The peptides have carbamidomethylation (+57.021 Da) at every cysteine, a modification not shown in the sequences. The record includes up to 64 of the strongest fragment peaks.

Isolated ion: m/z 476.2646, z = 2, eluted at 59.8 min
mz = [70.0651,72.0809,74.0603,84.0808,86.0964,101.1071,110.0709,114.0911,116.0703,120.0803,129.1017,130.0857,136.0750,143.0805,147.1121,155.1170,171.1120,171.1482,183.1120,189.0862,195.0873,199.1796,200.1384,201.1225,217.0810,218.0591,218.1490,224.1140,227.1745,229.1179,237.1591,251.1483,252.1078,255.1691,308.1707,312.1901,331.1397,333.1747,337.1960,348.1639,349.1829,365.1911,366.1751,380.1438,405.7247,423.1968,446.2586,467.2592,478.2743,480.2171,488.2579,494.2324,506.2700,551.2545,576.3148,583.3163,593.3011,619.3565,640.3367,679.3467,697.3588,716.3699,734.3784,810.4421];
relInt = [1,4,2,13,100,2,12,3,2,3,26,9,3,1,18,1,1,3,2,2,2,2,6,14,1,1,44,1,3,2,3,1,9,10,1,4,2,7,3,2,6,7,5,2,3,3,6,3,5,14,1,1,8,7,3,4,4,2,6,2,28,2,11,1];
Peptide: (fo)-ILGGHLDAK
Match confidence: good, 90%
Also possible: none in contention
Modified residues: formylation on the N-terminus; Molecular formula: C42H70N12O13; Calculated monoisotopic mass: 950.5185 Da; Mass error: -4.1 ppm; Explained intensity: 85%; Bond coverage: 8 of 8; Neutral mass: 950.515 Da
Peaks accounted for: {"y1": 147.1121, "y2": 218.1490, "y3": 333.1747, "y4": 446.2586, "y5": 583.3163, "y6": 640.3367, "y7": 697.3588, "y7^2+": 349.1829, "y8": 810.4421, "y8^2+": 405.7247, "b2": 255.1691, "b3": 312.1901, "b5": 506.2700, "b6": 619.3565, "b7": 734.3784, "y1-H2O": 129.1017, "y1-NH3": 130.0857, "y2-H2O": 200.1384, "y2-NH3": 201.1225, "y7-H2O": 679.3467, "b2-H2O": 237.1591, "b5-H2O": 488.2579, "b7-H2O": 716.3699, "a1": 114.0911, "a2": 227.1745, "a5": 478.2743, "precursor-H2O^2+": 467.2592, "int(LG)": 171.1120, "int(GH)": 195.0873, "int(LD)": 229.1179, "int(HL)": 251.1483, "int(GGH)": 252.1078, "int(GHL)": 308.1707, "int(LGGH)": 365.1911, "int(HLD)": 366.1751, "int(GHLD)": 423.1968, "imm. K-NH3": 84.0808, "imm. L/I": 86.0964, "imm. K": 101.1071, "imm. H": 110.0709}

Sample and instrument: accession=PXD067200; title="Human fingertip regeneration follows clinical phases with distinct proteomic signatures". Species: Homo sapiens. Sample details: material: wound fluid; clinical group: fingertip amputation wound; treatment: silicone finger cap. The digest was prepared with trypsin. Run on Q Exactive HF.